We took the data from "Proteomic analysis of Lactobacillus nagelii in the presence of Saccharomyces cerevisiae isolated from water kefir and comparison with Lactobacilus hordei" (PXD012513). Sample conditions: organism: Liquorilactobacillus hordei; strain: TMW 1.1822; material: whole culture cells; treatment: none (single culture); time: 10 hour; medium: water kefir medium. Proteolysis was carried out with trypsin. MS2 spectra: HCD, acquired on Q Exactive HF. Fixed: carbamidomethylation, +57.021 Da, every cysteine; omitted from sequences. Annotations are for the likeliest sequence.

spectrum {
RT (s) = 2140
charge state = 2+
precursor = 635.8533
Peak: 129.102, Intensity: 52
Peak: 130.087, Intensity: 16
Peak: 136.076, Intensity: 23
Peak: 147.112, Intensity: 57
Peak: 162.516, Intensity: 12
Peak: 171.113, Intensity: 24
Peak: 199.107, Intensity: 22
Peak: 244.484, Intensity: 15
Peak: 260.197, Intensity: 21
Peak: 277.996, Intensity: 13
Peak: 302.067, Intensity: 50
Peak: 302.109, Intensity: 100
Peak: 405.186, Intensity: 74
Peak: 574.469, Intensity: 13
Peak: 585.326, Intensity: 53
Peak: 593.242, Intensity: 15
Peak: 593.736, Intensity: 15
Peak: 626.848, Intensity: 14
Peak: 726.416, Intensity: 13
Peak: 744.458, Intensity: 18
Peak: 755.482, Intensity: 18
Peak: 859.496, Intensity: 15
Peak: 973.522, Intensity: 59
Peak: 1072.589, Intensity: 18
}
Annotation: y1-H2O at 129.102, y1-NH3 at 130.087, y1 at 147.112, a2 at 171.113, b2 at 199.107, y2 at 260.197, y10^2 at 585.326, precursor-H2O^2 at 626.848, y6 at 744.458, y7 at 859.496, y8 at 973.522, y9 at 1072.589
Candidate sequences:
1. TPVNDKNEIIK [99%]
PTMs: none
Molecular formula: C55H95N15O19
Theoretical neutral mass: 1269.6929 Da
Bond coverage: 7 of 10
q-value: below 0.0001
Order not shown by the fragments: K6-I9